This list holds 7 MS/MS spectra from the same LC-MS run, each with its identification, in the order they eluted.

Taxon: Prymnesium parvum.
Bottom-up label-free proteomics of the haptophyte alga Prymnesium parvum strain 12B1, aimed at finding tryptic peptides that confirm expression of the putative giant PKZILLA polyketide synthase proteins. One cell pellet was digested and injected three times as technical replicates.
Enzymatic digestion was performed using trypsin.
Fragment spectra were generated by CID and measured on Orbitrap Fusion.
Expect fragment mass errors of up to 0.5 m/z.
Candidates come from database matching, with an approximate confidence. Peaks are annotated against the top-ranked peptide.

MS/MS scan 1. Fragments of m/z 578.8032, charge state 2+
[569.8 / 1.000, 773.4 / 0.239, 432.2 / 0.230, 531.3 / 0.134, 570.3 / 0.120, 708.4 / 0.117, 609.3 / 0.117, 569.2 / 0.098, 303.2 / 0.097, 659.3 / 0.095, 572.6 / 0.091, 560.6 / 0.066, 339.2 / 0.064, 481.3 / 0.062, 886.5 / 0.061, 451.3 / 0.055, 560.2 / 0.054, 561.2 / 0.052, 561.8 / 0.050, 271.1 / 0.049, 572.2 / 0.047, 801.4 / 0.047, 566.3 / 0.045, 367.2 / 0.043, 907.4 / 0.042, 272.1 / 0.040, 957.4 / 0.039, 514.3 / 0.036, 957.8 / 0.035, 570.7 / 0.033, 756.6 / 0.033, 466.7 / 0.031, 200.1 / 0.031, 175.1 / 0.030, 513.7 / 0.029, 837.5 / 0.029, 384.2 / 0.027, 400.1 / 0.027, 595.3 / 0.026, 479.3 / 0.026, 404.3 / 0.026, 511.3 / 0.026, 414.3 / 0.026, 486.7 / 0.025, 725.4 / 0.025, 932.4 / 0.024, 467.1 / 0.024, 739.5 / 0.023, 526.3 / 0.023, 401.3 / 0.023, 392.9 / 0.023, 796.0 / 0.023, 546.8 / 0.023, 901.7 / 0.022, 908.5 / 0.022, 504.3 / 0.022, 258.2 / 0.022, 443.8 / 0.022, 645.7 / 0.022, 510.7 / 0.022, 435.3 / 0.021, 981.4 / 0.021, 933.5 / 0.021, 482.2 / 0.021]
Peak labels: {"175.1": "y1", "200.1": "b2", "271.1": "b3", "303.2": "y2", "367.2": "b4-NH3", "384.2": "b4", "414.3": "y3-H2O", "432.2": "y3", "481.3": "b5-NH3", "482.2": "b5-NH3 iso1", "514.3": "y4-NH3", "531.3": "y4", "569.8": "p-H2O 2+", "609.3": "b6-NH3", "659.3": "y5", "708.4": "b7-NH3", "725.4": "b7", "773.4": "y6", "886.5": "y7", "957.4": "y8"}
Call: QAALNQVEQR
Posterior probability: 99%
Modified residues: none; Calculated monoisotopic mass: 1155.5996 Da; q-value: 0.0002

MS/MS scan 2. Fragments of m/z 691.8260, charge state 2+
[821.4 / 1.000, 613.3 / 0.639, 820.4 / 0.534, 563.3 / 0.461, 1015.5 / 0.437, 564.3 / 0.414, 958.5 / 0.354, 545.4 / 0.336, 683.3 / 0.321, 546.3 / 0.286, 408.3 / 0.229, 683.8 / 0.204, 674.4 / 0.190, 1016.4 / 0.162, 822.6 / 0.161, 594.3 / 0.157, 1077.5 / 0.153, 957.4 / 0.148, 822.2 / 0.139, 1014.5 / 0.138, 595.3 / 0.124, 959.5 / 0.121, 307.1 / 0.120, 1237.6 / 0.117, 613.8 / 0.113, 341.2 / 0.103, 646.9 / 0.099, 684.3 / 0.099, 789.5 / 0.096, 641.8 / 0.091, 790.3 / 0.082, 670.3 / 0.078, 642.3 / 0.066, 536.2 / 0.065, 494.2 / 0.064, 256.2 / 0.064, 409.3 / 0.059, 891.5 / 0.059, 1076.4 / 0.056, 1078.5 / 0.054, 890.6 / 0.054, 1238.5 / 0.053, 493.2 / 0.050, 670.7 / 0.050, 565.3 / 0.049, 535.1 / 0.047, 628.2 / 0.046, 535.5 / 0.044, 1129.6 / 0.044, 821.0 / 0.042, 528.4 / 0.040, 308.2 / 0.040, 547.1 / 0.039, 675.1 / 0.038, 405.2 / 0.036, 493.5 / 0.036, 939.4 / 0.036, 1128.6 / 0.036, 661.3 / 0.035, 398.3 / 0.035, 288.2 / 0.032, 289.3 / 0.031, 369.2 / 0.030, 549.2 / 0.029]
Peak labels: {"256.2": "b3", "307.1": "y2", "341.2": "a4", "369.2": "b4", "398.3": "a5", "408.3": "b5-H2O", "409.3": "b5-H2O iso1", "493.2": "y3", "545.4": "b6-H2O", "563.3": "b6", "594.3": "y4", "613.3": "y10 2+", "642.3": "b7-H2O", "683.3": "p-H2O 2+", "789.5": "b8", "820.4": "y6", "890.6": "b9", "939.4": "y7-H2O", "957.4": "y7", "1014.5": "y8", "1076.4": "b10"}
Call: TGPLGHPETWC(cam)K
Posterior probability: 99%
Modified residues: carbamidomethylation on C11; Calculated monoisotopic mass: 1381.6449 Da; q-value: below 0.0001

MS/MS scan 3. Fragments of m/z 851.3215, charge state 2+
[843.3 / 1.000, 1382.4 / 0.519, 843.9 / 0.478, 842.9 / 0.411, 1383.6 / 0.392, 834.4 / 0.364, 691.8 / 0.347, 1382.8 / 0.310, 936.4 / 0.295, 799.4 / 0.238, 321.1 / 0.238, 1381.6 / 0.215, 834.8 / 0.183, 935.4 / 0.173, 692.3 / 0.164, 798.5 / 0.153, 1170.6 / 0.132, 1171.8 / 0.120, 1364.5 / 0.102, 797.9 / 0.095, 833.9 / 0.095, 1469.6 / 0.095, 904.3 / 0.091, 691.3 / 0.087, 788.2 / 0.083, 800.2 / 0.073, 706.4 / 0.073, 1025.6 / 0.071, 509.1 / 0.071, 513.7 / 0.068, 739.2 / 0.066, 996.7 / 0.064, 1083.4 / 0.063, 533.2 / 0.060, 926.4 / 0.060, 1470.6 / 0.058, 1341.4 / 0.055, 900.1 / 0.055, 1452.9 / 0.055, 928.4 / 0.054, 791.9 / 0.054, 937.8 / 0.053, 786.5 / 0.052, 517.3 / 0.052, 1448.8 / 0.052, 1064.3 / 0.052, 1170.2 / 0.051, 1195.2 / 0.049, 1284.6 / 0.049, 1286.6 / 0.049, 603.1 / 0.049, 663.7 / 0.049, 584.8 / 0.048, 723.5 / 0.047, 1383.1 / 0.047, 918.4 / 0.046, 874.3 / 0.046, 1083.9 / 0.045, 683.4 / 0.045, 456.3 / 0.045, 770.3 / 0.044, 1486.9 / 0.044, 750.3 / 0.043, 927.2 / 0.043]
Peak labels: {"321.1": "b2", "533.2": "b4", "691.3": "y11 2+", "739.2": "a6", "750.3": "b6-NH3", "798.5": "y6", "904.3": "b7", "918.4": "y7-NH3", "935.4": "y7", "1064.3": "b8", "1284.6": "y10", "1381.6": "y11"}
Call: C(cam)C(cam)PDSFHC(cam)EFQSK
Posterior probability: 99%
Modified residues: carbamidomethylation on C1, carbamidomethylation on C2 and carbamidomethylation on C8; Calculated monoisotopic mass: 1700.6381 Da; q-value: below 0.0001

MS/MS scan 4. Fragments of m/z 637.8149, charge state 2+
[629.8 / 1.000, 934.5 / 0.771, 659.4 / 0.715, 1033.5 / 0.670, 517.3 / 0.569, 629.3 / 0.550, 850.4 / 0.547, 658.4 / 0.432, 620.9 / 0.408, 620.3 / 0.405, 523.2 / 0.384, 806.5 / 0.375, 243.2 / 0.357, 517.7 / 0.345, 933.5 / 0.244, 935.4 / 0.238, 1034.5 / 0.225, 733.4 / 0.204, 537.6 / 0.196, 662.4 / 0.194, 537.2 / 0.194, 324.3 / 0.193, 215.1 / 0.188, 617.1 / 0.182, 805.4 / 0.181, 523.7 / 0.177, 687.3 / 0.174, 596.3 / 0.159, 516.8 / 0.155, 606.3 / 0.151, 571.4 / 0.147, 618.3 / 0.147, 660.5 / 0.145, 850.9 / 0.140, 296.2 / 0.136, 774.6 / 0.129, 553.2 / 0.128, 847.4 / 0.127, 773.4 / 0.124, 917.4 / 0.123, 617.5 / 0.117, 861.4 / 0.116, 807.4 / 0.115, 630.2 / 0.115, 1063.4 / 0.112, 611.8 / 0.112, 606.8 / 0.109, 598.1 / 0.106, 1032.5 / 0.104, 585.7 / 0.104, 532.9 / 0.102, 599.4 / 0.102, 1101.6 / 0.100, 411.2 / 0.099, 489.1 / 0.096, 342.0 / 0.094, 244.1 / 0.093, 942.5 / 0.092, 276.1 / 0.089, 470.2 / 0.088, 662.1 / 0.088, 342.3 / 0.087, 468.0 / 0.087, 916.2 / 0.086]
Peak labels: {"215.1": "a2", "243.2": "b2", "324.3": "b3-H2O", "342.3": "b3", "470.2": "b4", "517.3": "y9 2+", "629.3": "p-H2O 2+", "629.8": "p-NH3 2+", "658.4": "y6", "805.4": "y7", "933.5": "y8", "1032.5": "y9"}
Call: LEVQM(ox)PDDLAK
Posterior probability: 90%
Modified residues: oxidation on M5; Calculated monoisotopic mass: 1273.6224 Da; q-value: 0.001

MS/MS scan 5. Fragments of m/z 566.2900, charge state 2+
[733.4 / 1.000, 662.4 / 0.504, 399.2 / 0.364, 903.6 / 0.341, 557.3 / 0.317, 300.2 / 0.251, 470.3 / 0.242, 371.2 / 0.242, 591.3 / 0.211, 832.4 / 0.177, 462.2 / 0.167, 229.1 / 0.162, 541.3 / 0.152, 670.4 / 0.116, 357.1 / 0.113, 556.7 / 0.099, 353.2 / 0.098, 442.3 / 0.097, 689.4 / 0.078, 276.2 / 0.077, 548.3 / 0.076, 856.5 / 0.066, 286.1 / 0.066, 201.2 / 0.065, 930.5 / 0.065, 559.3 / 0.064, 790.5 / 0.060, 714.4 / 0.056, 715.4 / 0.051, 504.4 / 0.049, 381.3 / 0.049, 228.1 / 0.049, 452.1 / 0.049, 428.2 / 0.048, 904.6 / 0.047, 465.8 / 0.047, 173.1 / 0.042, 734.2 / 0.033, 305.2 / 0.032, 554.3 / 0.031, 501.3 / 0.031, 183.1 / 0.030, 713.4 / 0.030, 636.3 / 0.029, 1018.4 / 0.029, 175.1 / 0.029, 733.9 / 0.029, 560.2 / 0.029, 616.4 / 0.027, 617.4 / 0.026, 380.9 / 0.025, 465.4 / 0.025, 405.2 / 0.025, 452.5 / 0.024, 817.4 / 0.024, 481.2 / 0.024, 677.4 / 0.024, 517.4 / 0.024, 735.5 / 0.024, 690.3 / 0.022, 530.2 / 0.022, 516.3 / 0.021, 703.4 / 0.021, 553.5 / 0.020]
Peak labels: {"175.1": "y1", "201.2": "a2", "229.1": "b2", "276.2": "y2", "300.2": "b3", "371.2": "a4", "381.3": "b4-H2O", "399.2": "b4", "442.3": "a5", "462.2": "y3", "470.3": "b5", "541.3": "b6", "557.3": "p-H2O 2+", "591.3": "y4", "662.4": "y5", "670.4": "b7", "733.4": "y6", "832.4": "y7", "856.5": "b8", "903.6": "y8", "904.6": "y8 iso1"}
Call: IDAVAAEWTR
Posterior probability: 99%
Modified residues: none; Calculated monoisotopic mass: 1130.5720 Da; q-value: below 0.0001

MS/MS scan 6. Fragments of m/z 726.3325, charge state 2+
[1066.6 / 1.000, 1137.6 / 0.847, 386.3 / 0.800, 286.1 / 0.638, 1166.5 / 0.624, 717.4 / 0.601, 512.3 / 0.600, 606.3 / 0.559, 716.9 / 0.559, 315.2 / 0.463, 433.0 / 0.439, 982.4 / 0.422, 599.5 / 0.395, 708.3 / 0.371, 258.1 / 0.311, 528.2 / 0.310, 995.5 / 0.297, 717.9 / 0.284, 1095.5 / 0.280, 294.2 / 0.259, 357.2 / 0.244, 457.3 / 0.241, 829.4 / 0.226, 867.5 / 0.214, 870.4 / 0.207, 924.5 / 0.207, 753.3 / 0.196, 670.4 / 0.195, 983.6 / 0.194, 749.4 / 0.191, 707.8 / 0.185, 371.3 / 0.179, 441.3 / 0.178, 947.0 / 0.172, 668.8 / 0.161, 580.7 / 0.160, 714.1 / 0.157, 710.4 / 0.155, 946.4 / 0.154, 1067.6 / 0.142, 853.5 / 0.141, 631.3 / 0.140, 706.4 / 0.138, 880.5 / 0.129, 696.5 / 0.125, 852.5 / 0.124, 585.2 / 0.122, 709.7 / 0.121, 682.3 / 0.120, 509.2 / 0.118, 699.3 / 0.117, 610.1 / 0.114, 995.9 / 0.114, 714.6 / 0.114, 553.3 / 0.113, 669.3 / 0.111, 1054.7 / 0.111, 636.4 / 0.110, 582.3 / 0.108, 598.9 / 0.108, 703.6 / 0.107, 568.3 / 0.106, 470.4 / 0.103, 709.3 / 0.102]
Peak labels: {"258.1": "a2", "286.1": "b2", "357.2": "b3", "470.4": "b4", "509.2": "y4", "585.2": "b5", "606.3": "y5", "682.3": "b6-NH3", "699.3": "b6", "717.4": "p-H2O 2+", "753.3": "y6", "829.4": "b7-NH3", "867.5": "y7", "982.4": "y8", "983.6": "y8 iso1", "1095.5": "y9", "1166.5": "y10"}
Call: WVALDNFPDC(cam)SK
Posterior probability: 99%
Modified residues: carbamidomethylation on C10; Calculated monoisotopic mass: 1450.6551 Da; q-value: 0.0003

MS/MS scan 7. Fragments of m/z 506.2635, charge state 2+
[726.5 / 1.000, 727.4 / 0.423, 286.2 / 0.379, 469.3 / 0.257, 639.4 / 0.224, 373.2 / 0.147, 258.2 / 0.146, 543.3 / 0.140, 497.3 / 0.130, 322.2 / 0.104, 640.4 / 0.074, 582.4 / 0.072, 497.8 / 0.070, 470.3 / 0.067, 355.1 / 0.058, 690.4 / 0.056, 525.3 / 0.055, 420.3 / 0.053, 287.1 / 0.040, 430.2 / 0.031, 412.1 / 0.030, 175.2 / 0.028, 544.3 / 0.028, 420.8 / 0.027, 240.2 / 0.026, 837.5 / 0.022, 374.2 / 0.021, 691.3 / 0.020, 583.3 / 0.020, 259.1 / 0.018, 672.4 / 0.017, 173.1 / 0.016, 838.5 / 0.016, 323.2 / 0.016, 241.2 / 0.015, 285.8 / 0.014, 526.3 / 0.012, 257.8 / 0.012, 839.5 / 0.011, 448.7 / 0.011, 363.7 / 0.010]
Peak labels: {"173.1": "b2", "175.2": "y1", "258.2": "a3", "286.2": "b3", "322.2": "y2", "355.1": "b4-H2O", "373.2": "b4", "374.2": "b4 iso1", "412.1": "b5-H2O", "420.3": "y7 2+", "430.2": "b5", "469.3": "y3", "470.3": "y3 iso1", "497.3": "p-H2O 2+", "525.3": "b6-H2O", "526.3": "b6-H2O iso1", "543.3": "b6", "544.3": "b6 iso1", "582.4": "y4", "583.3": "y4 iso1", "639.4": "y5", "640.4": "y5 iso1", "672.4": "b7-H2O", "690.4": "b7", "691.3": "b7 iso1", "726.5": "y6", "727.4": "y6 iso1", "837.5": "b8"}
Call: DGISGLFFR
Posterior probability: 99%
Modified residues: none; Calculated monoisotopic mass: 1010.5185 Da; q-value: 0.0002